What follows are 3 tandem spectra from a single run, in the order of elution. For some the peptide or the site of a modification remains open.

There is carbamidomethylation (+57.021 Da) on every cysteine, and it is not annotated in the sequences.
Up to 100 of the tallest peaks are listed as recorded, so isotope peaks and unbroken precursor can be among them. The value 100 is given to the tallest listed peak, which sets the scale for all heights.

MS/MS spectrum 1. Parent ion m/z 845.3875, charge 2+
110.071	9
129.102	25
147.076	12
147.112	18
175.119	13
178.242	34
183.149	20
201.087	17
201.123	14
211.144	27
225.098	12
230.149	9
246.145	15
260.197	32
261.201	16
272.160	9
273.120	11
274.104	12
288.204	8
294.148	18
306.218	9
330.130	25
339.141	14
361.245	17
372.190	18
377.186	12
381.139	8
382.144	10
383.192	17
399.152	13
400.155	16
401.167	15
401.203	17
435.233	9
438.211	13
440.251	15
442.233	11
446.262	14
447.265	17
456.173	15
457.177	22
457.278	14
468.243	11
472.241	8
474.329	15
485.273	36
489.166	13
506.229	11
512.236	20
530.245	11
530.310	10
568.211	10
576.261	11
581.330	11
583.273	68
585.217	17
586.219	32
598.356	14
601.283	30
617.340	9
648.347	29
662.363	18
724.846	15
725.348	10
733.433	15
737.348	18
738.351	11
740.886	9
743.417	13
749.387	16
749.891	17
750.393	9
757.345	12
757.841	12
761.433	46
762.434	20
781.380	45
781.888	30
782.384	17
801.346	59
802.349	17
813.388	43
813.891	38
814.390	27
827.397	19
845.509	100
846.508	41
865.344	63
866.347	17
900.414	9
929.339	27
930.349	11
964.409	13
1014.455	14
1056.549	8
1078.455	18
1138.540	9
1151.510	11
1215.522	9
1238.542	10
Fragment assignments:
ion	m/z
y1	147.112
y2	294.148
y3	457.177
y4	586.219
y7	929.339
b2	211.144
b6	662.363
b7	761.433
y1-18	129.102
y2-64	230.149
y4-18	568.211
y7-64	865.344
y7-18^2	456.173
y8-64	964.409
y9-64	1078.455
b3-18	306.218
b5-18	530.310
b7-18	743.417
a2	183.149
a7	733.433
precursor-64^2	813.388
Imm-H	110.071
b7 iso1	762.434
precursor-64^2 iso1	813.891
precursor-64^2 iso2	814.390
y7-64 iso1	866.347
y7 iso1	930.349
Best candidate: LPLSHNVPMDEM[+31.9898]M[+15.9949]K
Conf.: 90%
Alternative assignments: none in contention

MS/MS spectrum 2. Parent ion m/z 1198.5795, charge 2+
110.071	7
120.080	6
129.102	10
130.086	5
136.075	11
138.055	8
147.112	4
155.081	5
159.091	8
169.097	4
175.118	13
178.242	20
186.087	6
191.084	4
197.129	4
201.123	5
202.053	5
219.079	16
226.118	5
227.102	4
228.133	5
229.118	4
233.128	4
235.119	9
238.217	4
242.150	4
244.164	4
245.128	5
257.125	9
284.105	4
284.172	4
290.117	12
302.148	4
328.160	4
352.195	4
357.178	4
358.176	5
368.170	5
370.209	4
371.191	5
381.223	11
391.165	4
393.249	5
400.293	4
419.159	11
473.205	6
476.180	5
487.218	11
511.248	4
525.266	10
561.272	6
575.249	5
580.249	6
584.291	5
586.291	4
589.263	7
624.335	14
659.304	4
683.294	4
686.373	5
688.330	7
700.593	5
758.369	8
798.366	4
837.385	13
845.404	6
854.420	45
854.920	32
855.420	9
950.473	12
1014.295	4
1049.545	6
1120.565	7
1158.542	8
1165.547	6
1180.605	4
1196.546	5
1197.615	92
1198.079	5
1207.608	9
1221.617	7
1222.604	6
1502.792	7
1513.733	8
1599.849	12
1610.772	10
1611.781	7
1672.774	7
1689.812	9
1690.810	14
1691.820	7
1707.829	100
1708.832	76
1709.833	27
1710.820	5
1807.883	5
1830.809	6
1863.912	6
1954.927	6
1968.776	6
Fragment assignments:
ion	m/z
y1	175.118
y12	1207.608
y18	1863.912
b2	219.079
b3	290.117
b4	419.159
b6	589.263
b2-64	155.081
b3-64	226.118
b6-64	525.266
a2	191.084
a4	391.165
a6	561.272
precursor^2	1198.079
Imm-Y	136.075
Best candidate: AM[+15.9949]AELGIPPYETAVISGIGCSSR at M+1
Conf.: 50%
Alternative assignments: none in contention

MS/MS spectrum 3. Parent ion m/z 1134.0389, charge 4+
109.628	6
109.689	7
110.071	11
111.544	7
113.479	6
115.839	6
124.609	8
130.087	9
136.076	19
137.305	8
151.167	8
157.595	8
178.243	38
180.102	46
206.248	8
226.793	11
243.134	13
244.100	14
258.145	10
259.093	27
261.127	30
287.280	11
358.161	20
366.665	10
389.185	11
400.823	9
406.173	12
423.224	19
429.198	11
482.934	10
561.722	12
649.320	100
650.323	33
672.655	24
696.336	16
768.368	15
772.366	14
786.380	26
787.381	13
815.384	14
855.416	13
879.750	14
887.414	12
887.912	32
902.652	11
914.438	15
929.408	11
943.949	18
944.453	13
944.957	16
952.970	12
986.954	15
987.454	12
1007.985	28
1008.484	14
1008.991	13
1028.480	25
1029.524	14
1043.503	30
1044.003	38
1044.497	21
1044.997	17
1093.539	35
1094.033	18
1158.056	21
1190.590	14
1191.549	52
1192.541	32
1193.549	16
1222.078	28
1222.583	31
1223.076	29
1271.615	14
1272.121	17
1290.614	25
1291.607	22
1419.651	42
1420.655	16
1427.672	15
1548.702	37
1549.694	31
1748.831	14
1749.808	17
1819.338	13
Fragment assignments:
ion	m/z
y3	423.224
y5	649.320
y6	786.380
y7	914.438
y8	1028.480
y9	1191.549
y10	1290.614
y11	1419.651
y12	1548.702
y14	1748.831
b2	261.127
b3	389.185
b15^2	887.414
b16^2	943.949
b17^2	1007.985
b18^2	1043.503
b21^2	1222.078
b22^2	1271.615
y1-17	130.087
y2-18	258.145
y6-18	768.368
b9-18	1093.539
b10-18	1190.590
b25-17^2	1427.672
internal LE	243.134
internal EE	259.093
internal VEE	358.161
internal YNQ	406.173
internal AVEE	429.198
Imm-H	110.071
Imm-Y	136.076
y5 iso1	650.323
y6 iso1	787.381
b15^2 iso1	887.912
b16^2 iso1	944.453
b16^2 iso2	944.957
b17^2 iso1	1008.484
b17^2 iso2	1008.991
b18^2 iso1	1044.003
b18^2 iso2	1044.497
b18^2 iso3	1044.997
b21^2 iso1	1222.583
b21^2 iso2	1223.076
b22^2 iso1	1272.121
y10 iso1	1291.607
y11 iso1	1420.655
y12 iso1	1549.694
Best candidate: IM[+15.9949]QSLEQKHPGESEYLQAVEEVLESIEEVYNQHPEFEK at M+1
Conf.: 90%
Alternative assignments: none in contention

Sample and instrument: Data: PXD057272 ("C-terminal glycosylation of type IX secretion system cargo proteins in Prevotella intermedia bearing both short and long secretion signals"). Sample species: Prevotella intermedia ATCC 25611 = DSM 20706. Experimental condition: strain: ATCC 25611; medium: brain-heart infusion and tryptic soy broth with hemin, vitamin K and cysteine; time: 24 h growth. The enzyme used for digestion was trypsin. The mass spectrometer used for acquisition was Orbitrap Fusion Lumos.